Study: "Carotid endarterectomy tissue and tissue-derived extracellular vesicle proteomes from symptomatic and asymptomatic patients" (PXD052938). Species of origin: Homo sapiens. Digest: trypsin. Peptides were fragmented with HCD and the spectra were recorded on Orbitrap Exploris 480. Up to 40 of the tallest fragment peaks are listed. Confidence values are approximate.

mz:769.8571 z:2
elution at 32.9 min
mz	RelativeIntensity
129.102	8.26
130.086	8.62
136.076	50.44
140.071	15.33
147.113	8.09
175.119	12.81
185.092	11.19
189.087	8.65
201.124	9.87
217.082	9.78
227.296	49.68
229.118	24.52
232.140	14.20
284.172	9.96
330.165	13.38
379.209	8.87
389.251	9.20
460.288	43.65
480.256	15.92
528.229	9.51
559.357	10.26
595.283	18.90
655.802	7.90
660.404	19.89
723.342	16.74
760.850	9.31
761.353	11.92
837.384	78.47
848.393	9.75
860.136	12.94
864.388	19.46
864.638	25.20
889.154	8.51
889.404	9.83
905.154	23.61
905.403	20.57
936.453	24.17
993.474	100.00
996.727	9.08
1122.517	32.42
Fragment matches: 175.12 [y(1) +R], 232.14 [y(2) +G], 379.21 [y(3) +F], 480.26 [y(4) +T], 595.28 [y(5) +D], 723.34 [y(6) +Q], 837.38 [y(7) +N], 936.45 [y(8) +V], 993.47 [y(9) +G], 1122.52 [y(10) +E], 655.80 [y(12)^2 +TS], 229.12 [b(2) +LD], 330.17 [b(3) +T], 528.23 [b(5)-H2O], 201.12 [a(2)], 760.85 [prec-H2O^2], 189.09 [TS internal], 217.08 [DT internal], 761.35 [prec-H2O^2 13C]
Rank 1: LDTSEGVNQDTFGR
Est. probability: 0.99
Also possible: none found
Formula: C63H99N19O26
Matched intensity: 53%
Protein match: Collagen alpha-3(VI) chain (COL6A3, P12111)
Protein positions: 2407-2420
Species: Homo sapiens
Cleavage: one end was not made by the enzyme
Order taken from the database: L1-D2